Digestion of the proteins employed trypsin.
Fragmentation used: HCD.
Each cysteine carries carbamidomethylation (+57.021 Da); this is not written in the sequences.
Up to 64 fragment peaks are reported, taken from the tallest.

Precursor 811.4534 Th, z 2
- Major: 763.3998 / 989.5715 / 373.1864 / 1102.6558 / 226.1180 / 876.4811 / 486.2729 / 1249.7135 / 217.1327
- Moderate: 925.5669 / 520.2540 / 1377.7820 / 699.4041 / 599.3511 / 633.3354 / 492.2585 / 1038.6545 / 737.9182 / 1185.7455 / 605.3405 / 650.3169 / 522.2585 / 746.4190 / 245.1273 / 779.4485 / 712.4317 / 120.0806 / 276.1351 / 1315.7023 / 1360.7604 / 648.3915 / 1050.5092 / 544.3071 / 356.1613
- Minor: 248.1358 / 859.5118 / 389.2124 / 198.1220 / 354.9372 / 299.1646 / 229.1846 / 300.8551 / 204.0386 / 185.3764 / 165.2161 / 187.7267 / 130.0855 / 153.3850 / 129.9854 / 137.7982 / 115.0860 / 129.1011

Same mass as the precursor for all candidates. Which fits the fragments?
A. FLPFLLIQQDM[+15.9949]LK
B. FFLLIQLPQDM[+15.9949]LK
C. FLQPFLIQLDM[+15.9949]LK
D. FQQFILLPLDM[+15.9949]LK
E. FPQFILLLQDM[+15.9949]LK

FPQFILLLQDM[+15.9949]LK, option E. How many b and y ions does each candidate match? 3 for A, 3 for B, 10 for C, 3 for D and 15 for E.

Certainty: firm, 99%
What each peak is: imm F 120.0806, y1-H2O 129.1011, y1-NH3 130.0855, internal-PQ-CO 198.1220, a2 217.1327, internal-PQ 226.1180, b2 245.1273, internal-QF 276.1351, b3-NH3 356.1613, b3 373.1864, internal-PQFI 486.2729, a4 492.2585, b4 520.2540, y4 522.2585, internal-PQFIL 599.3511, a5 605.3405, b5 633.3354, y5 650.3169, y6-CH4SO 699.4041, y12^2+ 737.9182, b6 746.4190, y6 763.3998, parent-CH4SO^2+ 779.4485, b7 859.5118, y7 876.4811, y8-CH4SO 925.5669, y8 989.5715, y9-CH4SO 1038.6545, y9 1102.6558, y10 1249.7135, y11-NH3 1360.7604, y11 1377.7820